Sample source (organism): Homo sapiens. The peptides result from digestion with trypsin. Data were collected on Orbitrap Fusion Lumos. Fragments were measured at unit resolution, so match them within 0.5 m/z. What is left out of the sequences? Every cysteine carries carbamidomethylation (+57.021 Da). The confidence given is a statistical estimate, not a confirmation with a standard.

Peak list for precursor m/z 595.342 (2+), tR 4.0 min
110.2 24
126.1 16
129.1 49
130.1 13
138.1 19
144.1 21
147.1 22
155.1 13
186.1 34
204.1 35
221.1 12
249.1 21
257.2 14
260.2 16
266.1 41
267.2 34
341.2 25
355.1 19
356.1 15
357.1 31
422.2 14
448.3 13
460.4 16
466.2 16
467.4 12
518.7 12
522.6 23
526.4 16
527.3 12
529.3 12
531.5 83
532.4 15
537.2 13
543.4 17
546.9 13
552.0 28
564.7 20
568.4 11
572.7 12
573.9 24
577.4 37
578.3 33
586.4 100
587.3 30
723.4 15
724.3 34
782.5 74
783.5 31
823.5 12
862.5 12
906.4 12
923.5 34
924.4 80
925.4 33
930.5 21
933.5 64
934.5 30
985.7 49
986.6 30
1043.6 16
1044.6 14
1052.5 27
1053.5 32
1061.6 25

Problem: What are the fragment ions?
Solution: 147.1 y1; 260.2 y2; 460.4 y4; 862.5 y8; 933.5 y9; 1061.6 y10; 531.5 y10++; 257.2 b2; 930.5 b9; 1043.6 b10; 129.1 y1-H2O; 341.2 y3-H2O; 586.4 precursor-H2O++; 934.5 y9 M+1

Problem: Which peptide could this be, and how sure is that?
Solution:
- KKAETGDTVLK - 99%

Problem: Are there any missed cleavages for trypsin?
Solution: 2, on the C-terminal side of K1 and K2.

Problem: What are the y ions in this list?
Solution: y1, y2, y4, y8, y9 and y10.

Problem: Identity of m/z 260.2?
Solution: m/z 260.2 represents y2, namely the last 2 residues (LK), charge 1+.